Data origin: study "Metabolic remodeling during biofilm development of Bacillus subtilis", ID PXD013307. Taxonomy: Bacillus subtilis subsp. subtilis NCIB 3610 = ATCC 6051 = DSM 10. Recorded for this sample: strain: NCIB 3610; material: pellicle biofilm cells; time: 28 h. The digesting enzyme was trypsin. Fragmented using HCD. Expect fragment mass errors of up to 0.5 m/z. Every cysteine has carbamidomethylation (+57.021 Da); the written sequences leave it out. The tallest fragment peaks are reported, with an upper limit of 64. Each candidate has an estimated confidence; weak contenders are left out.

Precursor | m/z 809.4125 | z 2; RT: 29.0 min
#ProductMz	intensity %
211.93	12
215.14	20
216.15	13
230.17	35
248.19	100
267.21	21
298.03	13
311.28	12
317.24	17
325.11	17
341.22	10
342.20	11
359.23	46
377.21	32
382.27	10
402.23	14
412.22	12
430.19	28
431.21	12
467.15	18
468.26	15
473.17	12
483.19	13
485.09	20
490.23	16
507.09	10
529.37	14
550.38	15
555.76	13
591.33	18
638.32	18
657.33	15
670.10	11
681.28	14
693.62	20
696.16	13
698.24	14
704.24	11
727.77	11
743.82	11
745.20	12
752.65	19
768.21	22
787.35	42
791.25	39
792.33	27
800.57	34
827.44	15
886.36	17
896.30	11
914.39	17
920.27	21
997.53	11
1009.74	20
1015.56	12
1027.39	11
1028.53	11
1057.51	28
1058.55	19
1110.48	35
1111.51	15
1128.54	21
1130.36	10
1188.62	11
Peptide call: ITQSMHESLTIETK
Reliability: 99%
Lower-ranked matches: n/a
Modified residues: none | Chemical formula: C68H116N18O25S | Theoretical neutral mass: 1616.8080 Da | Mass error: +1.5 ppm | Neutral mass: 1616.810 Da
Peak assignments: {"248.19": "y(2)", "377.21": "y(3)", "490.23": "y(4)", "591.33": "y(5)", "791.25": "y(7)", "1057.51": "y(9)", "529.37": "y(9) 2+", "1188.62": "y(10)", "638.32": "y(11) 2+", "215.14": "b(2)", "430.19": "b(4)", "698.24": "b(6)", "827.44": "b(7)", "914.39": "b(8)", "1027.39": "b(9)", "1128.54": "b(10)", "230.17": "y(2)-H2O", "359.23": "y(3)-H2O", "325.11": "b(3)-H2O", "412.22": "b(4)-H2O", "681.28": "b(6)-NH3", "896.30": "b(8)-H2O", "1110.48": "b(10)-H2O", "402.23": "a(4)", "886.36": "a(8)", "800.57": "precursor-H2O 2+", "1058.55": "y(9) isotope"}